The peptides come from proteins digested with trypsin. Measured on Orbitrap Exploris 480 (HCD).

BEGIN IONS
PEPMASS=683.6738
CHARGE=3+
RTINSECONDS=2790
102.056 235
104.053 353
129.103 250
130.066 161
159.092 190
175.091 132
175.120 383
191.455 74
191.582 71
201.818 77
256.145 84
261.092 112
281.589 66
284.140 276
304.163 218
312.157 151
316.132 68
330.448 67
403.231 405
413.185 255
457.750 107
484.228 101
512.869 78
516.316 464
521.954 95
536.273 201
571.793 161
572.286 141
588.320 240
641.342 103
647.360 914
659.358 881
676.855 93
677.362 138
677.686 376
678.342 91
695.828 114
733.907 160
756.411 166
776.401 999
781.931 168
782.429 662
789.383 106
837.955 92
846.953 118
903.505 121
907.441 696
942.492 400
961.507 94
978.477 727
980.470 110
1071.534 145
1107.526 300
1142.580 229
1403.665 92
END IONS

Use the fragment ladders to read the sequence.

At charge 3+, a precursor m/z of 683.6738 gives a neutral mass of 2048.000 Da.

y series, C-terminal residue first, counted from water plus a proton (19.018):
y1 175.120: +156.102 = R
y2 304.163: +129.043 = E
y3 403.231: +99.068 = V
y4 516.316: +113.085 = L/I
y5 647.360: +131.044 = M
y6 776.401: +129.041 = E
y7 907.441: +131.040 = M
y8 978.477: +71.036 = A
y9 1107.526: +129.049 = E
Difference between MH+ and the last y ion: 941.48 = an open gap

b series from the N-terminal end, starting value H+ (1.007):
b? 588.320: +587.313 = an open gap
b? 659.358: +71.038 = A
b? 756.411: +97.053 = P
b? 942.492: +186.081 = W
b? 1071.534: +129.042 = E
b? 1142.580: +71.046 = A

Sequence with mass gaps: [587.313 Da]APWEAMEMLVER. Any L could be I.

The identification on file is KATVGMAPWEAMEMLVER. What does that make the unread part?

KATVGM weighs 587.310, for the gap of 587.313.
The whole peptide comes to 2047.989 Da, against 2048.000 measured.

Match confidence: firm
Identified fragments:
102.06,imm(E)
104.05,imm(M)
159.09,imm(W)
175.12,y1
256.15,int(PW-28)
261.09,int(ME)
284.14,int(PW)
304.16,y2
316.13,int(WE)
403.23,y3
413.19,int(PWE)
516.32,y4
536.27,b10(2+)
571.79,b11(2+)
588.32,b6
641.34,b7-18
647.36,y5
659.36,b7
695.83,y11(2+)
756.41,b8
776.40,y6
907.44,y7
942.49,b9
978.48,y8
1071.53,b10
1107.53,y9
1142.58,b11